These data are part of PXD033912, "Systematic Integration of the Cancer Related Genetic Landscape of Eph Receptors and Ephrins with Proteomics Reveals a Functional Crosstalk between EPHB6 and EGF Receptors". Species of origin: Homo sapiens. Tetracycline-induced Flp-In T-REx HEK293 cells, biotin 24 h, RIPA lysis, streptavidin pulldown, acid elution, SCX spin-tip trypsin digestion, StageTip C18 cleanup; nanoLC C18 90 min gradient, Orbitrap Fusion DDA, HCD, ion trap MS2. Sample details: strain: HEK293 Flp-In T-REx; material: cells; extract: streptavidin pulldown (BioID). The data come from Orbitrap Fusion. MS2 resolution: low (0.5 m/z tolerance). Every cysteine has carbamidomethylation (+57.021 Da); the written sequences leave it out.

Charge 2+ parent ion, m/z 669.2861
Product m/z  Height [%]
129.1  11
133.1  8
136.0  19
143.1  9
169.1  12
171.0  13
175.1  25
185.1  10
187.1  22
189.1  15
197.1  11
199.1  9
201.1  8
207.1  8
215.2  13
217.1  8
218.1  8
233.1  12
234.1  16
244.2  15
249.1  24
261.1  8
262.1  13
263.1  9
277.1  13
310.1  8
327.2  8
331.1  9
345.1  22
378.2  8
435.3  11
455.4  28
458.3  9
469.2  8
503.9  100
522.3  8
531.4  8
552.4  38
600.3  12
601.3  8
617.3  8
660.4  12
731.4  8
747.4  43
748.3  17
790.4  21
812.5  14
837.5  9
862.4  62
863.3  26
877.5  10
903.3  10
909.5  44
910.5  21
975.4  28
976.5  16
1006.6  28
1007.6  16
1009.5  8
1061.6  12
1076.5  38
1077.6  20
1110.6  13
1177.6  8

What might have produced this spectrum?
CTTIDFMMYR [0.99]

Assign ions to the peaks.
175.1	y1 +R
469.2	y3 +MY
600.3	y4 +M
747.4	y5 +F
862.4	y6 +D
975.4	y7 +I
1076.5	y8 +T
1177.6	y9 +T
262.1	b2 +CT
244.2	b2-H2O
345.1	b3-H2O
458.3	b4-H2O
133.1	a1
234.1	a2
660.4	parent-H2O²⁺
136.0	immonium Y
748.3	y5 M+1
863.3	y6 M+1
976.5	y7 M+1
1077.6	y8 M+1

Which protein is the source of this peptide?
Anaphase-promoting complex subunit 10 (ANAPC10, Q9UM13), residues 173 to 182.